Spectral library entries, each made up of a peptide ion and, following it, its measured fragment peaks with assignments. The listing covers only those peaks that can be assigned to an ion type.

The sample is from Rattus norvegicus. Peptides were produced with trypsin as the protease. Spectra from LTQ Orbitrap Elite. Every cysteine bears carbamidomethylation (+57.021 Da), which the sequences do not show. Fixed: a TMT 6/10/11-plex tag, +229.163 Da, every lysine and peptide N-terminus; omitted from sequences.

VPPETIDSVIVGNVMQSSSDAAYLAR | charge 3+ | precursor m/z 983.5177
136.076/38[Imm-Y] 175.119/62[y1] 227.103/24[PE internal]
230.170/100[intact tag] 246.157/31[y2] 271.141/25[VGN internal]
329.239/98[b1] 330.168/25[TID internal] 522.305/24[y4]
652.387/56[b4] 664.379/56[y6] 753.437/94[b5]
866.530/25[b6] 1040.499/45[y10] 1050.568/69[b8-H2O]
1167.645/66[b9] 1168.573/42[y11] 1280.731/45[b10]
1299.601/78[y12] 1569.734/57[y15]
ID confidence: 0.99

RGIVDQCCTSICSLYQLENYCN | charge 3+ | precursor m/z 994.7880
101.071/12[Imm-Q] 133.043/49[Imm-C(cam)] 133.061/18[y1]
136.076/100[Imm-Y] 230.170/15[intact tag] 244.093/13[DQ internal]
250.119/16[NY-CO internal] 275.081/19[y2-H2O] 276.065/22[y2-NH3]
278.114/11[NY internal] 292.129/26[YQ internal] 293.092/88[y2]
324.101/23[YC internal] 361.154/13[SIC internal] 385.740/22[b5^2]
456.155/10[y3] 609.801/10[b8^2] 660.323/14[b9^2]
694.835/23[b10-H2O^2] 703.840/38[b10^2] 760.382/22[b11^2]
770.473/51[b5] 840.397/39[b12^2] 874.908/36[b13-H2O^2]
883.914/53[b13^2] 931.451/20[b14-H2O^2] 940.456/41[b14^2]
1021.987/24[b15^2] 1086.017/29[b16^2]
ID confidence: 0.99

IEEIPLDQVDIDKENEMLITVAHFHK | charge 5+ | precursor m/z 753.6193
101.070/6[Imm-Q] 102.055/4[Imm-E] 110.071/12[Imm-H]
183.149/16[IP-CO internal] 211.143/8[IP internal] 230.169/14[intact tag]
244.092/12[DQ internal] 285.134/4[HF internal] 326.170/27[PLD internal]
343.253/4[b1] 376.275/17[y1] 399.234/12[y4^2]
434.752/8[y5^2] 454.228/13[PLDQ internal] 472.296/10[b2]
484.287/5[y6^2] 513.333/30[y2] 534.810/9[y7^2]
573.343/8[a3] 591.352/5[y8^2] 591.852/5[y8^2 isotope]
601.338/65[b3] 647.893/6[y9^2] 660.401/23[y3]
686.427/10[a4] 713.416/8[y10^2] 714.422/100[b4]
719.074/4[y14^3] 795.111/6[y16^3] 797.460/18[y4]
833.452/13[y17^3] 866.475/6[y18^3] 868.497/14[y5]
924.559/8[b6] 947.503/5[y20^3] 967.566/6[y6]
1039.584/10[b7] 1068.612/10[y7]
ID confidence: 0.98

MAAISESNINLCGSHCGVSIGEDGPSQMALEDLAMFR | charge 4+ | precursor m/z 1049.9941
102.055/20[Imm-E] 110.071/23[Imm-H] 175.119/46[y1]
230.170/59[intact tag] 313.152/27[PSQ internal] 322.189/17[y2]
343.202/17[AAIS internal] 432.251/21[b2] 453.231/23[y3]
503.284/30[b3] 524.264/38[y4] 616.370/51[b4]
637.350/59[y5] 703.408/18[b5] 752.377/29[y6]
832.451/19[b6] 881.416/51[y7] 919.490/20[b7]
994.503/54[y8] 1016.477/28[b17^2] 1033.536/35[b8]
1065.540/100[y9] 1066.005/50[b18^2] 1100.532/22[b19-H2O^2]
1146.625/18[b9] 1196.588/46[y10]
ID confidence: 0.99